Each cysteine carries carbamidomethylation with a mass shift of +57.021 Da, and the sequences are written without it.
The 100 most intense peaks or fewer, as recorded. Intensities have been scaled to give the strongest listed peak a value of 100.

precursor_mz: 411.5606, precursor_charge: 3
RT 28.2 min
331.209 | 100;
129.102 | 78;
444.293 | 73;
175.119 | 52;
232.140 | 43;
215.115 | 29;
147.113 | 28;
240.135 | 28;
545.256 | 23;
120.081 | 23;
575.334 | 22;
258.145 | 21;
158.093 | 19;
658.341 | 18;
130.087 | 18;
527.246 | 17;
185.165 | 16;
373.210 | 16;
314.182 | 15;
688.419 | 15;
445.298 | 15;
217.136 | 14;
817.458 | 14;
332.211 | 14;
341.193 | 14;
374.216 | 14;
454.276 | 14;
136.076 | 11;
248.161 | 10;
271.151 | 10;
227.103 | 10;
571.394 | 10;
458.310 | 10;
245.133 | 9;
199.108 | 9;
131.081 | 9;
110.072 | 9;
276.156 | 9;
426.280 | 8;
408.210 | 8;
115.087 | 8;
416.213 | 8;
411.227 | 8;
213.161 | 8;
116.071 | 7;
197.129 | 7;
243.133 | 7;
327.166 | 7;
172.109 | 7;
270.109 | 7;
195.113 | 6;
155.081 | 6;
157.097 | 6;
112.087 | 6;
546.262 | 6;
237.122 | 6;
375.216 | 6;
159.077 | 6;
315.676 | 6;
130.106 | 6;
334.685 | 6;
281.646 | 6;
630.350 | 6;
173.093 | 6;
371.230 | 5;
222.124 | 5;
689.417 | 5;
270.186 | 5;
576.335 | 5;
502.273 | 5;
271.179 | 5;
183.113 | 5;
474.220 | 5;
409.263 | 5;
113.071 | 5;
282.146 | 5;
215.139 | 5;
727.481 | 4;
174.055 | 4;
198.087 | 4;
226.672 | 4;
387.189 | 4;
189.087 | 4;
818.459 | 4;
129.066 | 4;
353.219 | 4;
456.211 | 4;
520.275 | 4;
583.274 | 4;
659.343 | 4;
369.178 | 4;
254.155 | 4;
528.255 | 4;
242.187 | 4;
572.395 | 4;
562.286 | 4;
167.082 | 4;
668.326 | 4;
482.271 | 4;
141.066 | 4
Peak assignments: [(112.087, "imm. R-NH3"), (129.102, "int. VG-CO"), (130.106, "int. VG-CO isotope"), (131.081, "a2"), (141.066, "b2-H2O"), (157.097, "int. VG"), (158.093, "y1-NH3"), (159.077, "b2"), (175.119, "y1"), (185.165, "int. IV-CO"), (213.161, "int. IV"), (215.115, "y2-NH3"), (215.139, "int. EL-CO"), (217.136, "int. LM-CO"), (232.140, "y2"), (240.135, "int. EK-H2O"), (243.133, "int. EL"), (245.133, "int. LM"), (258.145, "int. EK"), (270.109, "b3-H2O"), (314.182, "y3-NH3"), (331.209, "y3"), (332.211, "y3 isotope"), (353.219, "int. KEL-H2O"), (369.178, "int. EKE-H2O"), (371.230, "int. KEL"), (387.189, "int. EKE"), (416.213, "b4"), (426.280, "y4-H2O"), (444.293, "y4"), (445.298, "y4 isotope"), (474.220, "int. SEKE"), (502.273, "int. KELM"), (527.246, "b5-H2O"), (545.256, "b5"), (546.262, "b5 isotope"), (575.334, "y5"), (576.335, "y5 isotope"), (630.350, "a6"), (658.341, "b6"), (659.343, "b6 isotope"), (688.419, "y6"), (689.417, "y6 isotope"), (817.458, "y7"), (818.459, "y7 isotope")]
Best candidate: ASEKELMIVGR
Estimated probability: 99%
Mods: none | Molecular formula: C52H93N15O17S | Error: +0.4 ppm | Matched intensity: 65% | Measured neutral mass: 1231.660 Da | Order taken from the database: A1-S2, E3-K4

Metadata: The sample: run type: standard. The method of fragmentation was HCD. The peptides are synthetic standards.